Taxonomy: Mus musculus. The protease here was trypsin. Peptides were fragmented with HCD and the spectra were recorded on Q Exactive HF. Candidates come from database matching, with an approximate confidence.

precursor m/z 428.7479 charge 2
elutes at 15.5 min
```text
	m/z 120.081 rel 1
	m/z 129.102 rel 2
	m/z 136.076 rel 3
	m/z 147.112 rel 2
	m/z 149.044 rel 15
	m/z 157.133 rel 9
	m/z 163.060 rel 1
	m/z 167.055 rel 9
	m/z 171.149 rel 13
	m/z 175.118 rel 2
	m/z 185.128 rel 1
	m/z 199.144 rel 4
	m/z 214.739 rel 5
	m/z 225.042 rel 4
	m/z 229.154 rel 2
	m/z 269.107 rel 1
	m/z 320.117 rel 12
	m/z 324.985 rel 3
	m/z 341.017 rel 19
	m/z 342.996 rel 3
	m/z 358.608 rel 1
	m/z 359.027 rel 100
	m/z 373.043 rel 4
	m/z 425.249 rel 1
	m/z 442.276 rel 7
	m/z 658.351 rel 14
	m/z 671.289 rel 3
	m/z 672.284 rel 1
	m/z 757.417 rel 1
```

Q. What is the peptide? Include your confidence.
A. VVSEPLGR [98%]

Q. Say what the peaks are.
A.
- 171.149: a2
- 175.118: y1
- 199.144: b2
- 425.249: y4-NH3
- 442.276: y4
- 658.351: y6
- 757.417: y7